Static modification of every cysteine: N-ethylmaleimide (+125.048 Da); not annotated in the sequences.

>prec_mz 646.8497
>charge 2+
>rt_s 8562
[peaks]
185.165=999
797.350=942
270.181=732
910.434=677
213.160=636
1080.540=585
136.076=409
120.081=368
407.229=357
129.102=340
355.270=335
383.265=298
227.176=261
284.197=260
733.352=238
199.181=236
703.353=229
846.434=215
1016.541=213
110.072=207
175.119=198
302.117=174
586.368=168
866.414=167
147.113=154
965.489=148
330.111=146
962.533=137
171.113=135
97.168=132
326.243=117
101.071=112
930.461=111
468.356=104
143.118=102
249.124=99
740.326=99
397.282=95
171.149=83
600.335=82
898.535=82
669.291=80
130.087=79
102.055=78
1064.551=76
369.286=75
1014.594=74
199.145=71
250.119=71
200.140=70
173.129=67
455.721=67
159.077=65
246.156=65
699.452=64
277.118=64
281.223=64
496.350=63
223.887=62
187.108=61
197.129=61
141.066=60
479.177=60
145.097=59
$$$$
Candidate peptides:
  VLGLLGAM(+15.99)DPYK (99%)
Monoisotopic mass: 1291.6846 Da
Precursor error: +0.2 ppm
Cleavages seen: 8 of 11
Order taken from the database: V1-L2, M8-D9, P10-Y11
Identified fragments: y1-H2O = 129.102, y1-NH3 = 130.087, imm Y = 136.076, int. LG-CO = 143.118, y1 = 147.113, int. LG = 171.113, a2 = 185.165, int. LL-CO = 199.181, b2 = 213.160, int. LL = 227.176, b3 = 270.181, int. LGL = 284.197, a4 = 355.270, b4 = 383.265, int. LGLL = 397.282, y3 = 407.229, y8^2 = 455.721, a5 = 468.356, b5 = 496.350, y5 = 669.291, y7-CH4SO = 733.352, y6 = 740.326, y7 = 797.350, y8-CH4SO = 846.434, y8 = 910.434, y10-CH4SO = 1016.541, y10 = 1080.540

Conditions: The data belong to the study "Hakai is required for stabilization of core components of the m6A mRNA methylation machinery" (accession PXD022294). The sample material stems from Drosophila melanogaster. Experimental condition: strain: S2R+; material: cells; genotype: control knockdown (lacZ dsRNA). The protease here was trypsin. Data were collected with HCD fragmentation on Q Exactive Plus.